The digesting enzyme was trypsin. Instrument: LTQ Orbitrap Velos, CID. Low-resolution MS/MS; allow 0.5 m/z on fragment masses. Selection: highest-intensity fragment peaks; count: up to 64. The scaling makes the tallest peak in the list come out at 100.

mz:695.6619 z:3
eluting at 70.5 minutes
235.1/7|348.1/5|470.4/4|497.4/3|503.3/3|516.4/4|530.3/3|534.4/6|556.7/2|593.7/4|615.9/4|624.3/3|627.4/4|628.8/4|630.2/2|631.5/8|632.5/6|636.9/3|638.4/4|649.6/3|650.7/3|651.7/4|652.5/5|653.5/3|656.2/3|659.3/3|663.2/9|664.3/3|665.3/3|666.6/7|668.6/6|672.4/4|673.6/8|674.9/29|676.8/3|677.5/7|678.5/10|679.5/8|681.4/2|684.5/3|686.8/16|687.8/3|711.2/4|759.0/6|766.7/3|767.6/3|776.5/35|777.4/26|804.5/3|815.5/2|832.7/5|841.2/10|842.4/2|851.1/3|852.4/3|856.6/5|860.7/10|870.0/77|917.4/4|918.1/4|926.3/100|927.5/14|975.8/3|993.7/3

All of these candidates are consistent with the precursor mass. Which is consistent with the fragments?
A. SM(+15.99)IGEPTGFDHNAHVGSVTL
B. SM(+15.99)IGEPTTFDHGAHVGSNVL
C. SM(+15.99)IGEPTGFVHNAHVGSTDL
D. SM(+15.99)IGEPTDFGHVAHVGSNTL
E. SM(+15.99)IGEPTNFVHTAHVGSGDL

(E)

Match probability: 99%
Fragment ions:
  235.1 b2
  534.4 b5
  631.5 b6
  677.5 y13++
  684.5 y7
  776.5 y15++
  841.2 y16++
  856.6 y9
  860.7 y17-H2O++
  926.3 y18++